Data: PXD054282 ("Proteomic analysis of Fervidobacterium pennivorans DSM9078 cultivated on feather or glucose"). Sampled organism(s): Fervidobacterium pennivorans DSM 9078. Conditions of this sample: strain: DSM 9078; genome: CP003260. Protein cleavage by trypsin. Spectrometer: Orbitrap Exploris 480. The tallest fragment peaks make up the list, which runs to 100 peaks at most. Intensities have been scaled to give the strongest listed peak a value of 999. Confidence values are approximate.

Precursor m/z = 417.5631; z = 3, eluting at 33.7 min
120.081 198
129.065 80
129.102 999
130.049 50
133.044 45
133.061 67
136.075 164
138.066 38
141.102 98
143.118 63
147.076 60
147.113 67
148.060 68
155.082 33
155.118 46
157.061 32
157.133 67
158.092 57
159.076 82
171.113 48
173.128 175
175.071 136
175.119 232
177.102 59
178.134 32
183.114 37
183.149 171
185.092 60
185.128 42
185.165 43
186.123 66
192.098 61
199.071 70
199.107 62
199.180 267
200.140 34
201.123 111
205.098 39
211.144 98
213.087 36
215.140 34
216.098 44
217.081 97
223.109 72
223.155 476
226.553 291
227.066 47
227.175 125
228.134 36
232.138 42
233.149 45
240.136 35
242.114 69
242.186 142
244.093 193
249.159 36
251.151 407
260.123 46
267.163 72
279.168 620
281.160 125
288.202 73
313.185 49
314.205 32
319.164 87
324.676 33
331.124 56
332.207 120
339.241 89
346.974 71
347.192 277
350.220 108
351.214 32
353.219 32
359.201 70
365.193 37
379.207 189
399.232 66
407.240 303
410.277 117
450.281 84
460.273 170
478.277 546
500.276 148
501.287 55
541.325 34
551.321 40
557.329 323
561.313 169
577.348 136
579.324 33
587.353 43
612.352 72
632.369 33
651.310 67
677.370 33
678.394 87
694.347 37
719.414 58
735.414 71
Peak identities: 148.060: y1+, 347.192: y3+, 460.273: y4+, 557.329: y5+, 279.168: y5++, 251.151: b2+, 350.220: b3+, 407.240: b4+, 478.277: b5+, 579.324: b6+, 694.347: b7+, 130.049: y1-H2O+, 332.207: b3-H2O+, 561.313: b6-H2O+, 281.160: b6-H2O++, 223.155: a2+, 450.281: a5+, 228.134: internal VGA, 339.241: internal PLK, 410.277: internal PLKA
Shortlist: {"HIVGATDPLKAE": "99%"}
Calculated monoisotopic mass: 1249.6667 Da
Precursor mass error: +0.7 ppm
Intensity explained: 37%
Backbone bonds with an ion: 9 of 11
Species: Fervidobacterium pennivorans
Residues the ladder does not order: H1-I2, K10-A11